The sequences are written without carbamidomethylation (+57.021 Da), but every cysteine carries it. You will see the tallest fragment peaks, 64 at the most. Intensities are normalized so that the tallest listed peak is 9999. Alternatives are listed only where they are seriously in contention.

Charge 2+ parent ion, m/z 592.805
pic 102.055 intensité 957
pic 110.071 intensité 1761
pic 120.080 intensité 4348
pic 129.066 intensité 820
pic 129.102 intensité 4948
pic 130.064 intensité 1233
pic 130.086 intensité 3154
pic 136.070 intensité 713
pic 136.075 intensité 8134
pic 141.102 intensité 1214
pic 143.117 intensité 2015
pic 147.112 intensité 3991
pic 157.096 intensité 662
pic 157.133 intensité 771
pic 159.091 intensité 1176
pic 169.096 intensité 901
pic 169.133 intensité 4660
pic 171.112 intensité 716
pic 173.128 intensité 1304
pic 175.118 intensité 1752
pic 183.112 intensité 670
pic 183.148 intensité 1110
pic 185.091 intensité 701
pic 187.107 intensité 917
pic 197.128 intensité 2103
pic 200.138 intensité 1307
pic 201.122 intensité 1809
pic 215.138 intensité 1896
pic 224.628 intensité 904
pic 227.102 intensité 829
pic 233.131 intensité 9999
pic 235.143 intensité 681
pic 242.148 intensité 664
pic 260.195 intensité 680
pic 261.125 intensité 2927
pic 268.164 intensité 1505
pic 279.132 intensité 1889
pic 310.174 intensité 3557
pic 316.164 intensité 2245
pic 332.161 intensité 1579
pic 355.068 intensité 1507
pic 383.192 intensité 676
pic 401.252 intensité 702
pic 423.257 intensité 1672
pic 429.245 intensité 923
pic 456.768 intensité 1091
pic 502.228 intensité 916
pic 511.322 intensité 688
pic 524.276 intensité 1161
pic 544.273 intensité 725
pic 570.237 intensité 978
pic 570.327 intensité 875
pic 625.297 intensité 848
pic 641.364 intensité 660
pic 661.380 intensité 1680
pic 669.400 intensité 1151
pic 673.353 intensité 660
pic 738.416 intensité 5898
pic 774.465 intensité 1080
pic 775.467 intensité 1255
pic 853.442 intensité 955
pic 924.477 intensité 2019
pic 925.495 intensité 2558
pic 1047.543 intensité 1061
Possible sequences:
* M[Oxidation]LADPAFLYK (confidence 99%)
Elemental formula: C56H85N11O15S | Backbone bonds with an ion: 8 of 9 | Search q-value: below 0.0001 | Measured neutral mass: 1183.595 Da
Identified fragments:
m/z 120.080: imm F
m/z 129.102: y1-H2O
m/z 130.086: y1-NH3
m/z 136.075: imm Y
m/z 141.102: int PA-CO
m/z 147.112: y1
m/z 169.096: int PA
m/z 197.128: b2-CH4SO
m/z 233.131: a2
m/z 261.125: b2
m/z 268.164: b3-CH4SO
m/z 310.174: y2
m/z 316.164: int PAF
m/z 332.161: b3
m/z 383.192: b4-CH4SO
m/z 423.257: y3
m/z 429.245: int PAFL
m/z 570.327: y4
m/z 641.364: y5
m/z 738.416: y6
m/z 853.442: y7
m/z 924.477: y8

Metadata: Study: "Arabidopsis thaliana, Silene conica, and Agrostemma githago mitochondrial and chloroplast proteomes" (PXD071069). Recorded for this sample: organism: Arabidopsis thaliana; strain: Col-0; material: purified chloroplasts from rosette leaves; time: about 9 weeks after sowing; medium: potting mix, short day (10 h light); extract: PreOmics iST lysis, S-trap tryptic digest. Protease for the digest: trypsin. Acquisition details: instrument Q Exactive HF, fragmentation HCD.